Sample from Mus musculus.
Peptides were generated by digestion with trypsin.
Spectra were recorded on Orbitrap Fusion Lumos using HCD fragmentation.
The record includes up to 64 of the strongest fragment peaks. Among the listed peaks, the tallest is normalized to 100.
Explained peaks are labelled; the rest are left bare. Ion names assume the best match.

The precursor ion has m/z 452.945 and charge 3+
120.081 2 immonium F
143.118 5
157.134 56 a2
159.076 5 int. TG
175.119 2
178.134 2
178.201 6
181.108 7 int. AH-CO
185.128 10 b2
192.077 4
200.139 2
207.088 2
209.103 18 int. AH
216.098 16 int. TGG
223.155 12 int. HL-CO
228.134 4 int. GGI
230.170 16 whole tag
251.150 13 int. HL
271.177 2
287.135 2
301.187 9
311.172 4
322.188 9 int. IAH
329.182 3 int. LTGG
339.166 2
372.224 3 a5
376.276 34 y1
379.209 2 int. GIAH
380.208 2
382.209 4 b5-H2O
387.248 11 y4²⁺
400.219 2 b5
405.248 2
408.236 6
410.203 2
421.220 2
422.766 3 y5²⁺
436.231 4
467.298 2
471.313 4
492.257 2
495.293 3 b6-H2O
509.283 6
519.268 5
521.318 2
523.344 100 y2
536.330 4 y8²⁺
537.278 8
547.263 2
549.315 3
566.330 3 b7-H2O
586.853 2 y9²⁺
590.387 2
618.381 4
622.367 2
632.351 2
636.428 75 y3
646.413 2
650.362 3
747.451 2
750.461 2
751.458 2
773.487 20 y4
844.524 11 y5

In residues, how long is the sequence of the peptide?
Length: 11 residues.

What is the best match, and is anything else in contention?
ALTGGIAHLFK[TMT6plex]
Conf.: 99%